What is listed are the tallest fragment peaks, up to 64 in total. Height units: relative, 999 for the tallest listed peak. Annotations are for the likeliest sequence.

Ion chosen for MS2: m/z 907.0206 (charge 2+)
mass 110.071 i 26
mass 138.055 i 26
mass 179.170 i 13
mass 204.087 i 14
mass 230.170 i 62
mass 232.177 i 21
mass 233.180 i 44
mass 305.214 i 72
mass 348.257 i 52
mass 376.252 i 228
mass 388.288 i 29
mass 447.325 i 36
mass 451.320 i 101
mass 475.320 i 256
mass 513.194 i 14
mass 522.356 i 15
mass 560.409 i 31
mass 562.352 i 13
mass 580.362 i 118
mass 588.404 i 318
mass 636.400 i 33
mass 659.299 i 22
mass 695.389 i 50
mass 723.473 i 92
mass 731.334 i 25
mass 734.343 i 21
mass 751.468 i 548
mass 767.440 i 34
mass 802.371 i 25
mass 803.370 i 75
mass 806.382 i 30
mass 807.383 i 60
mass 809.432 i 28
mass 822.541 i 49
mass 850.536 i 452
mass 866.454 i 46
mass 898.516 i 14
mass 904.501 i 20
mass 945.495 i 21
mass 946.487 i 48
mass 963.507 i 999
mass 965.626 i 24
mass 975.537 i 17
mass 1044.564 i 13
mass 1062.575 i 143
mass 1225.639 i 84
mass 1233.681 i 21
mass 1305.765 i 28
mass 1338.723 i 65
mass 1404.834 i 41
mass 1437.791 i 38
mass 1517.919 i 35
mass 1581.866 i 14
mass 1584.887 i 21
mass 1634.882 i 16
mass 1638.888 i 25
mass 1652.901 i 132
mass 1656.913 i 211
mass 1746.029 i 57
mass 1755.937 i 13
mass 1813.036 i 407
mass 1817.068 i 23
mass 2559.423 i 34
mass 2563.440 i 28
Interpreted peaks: intact tag 305.214, a1 348.257, b1 376.252, a2 447.325, y1 451.320, b2 475.320, int(PGNDE) 513.194, a3 560.409, y2-H2O 562.352, y2 580.362, b3 588.404, y3 695.389, a4 723.473, b4 751.468, y4 809.432, a5 822.541, b5 850.536, y5 866.454, precursor-NH3²⁺ 898.516, y6-H2O 945.495, y6-NH3 946.487, y6 963.507, y7-H2O 1044.564, y7 1062.575, y8 1225.639, b9 1233.681, y9 1338.723, y10 1437.791, precursor 1813.036
ID: [TMTpro]-AVLYVPGNDEK[TMTpro]
Match confidence: very high
Mods: a TMTpro tag on the N-terminus and a TMTpro tag on K11
Share of listed intensity explained: 77%
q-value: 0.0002
Protein's organism: Rattus norvegicus
Observed mass: 1812.027 Da
Order not fixed by the main ion series: none

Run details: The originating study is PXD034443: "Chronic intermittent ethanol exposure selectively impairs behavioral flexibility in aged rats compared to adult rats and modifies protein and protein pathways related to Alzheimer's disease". Species: Rattus norvegicus. Conditions of this sample: material: hippocampus; time: aged (70 weeks old at start); tmt mix: ethanol gavage and water gavage rats; fraction: 6. Proteins were proteolysed with trypsin. What were the spectra measured on? Q Exactive HF.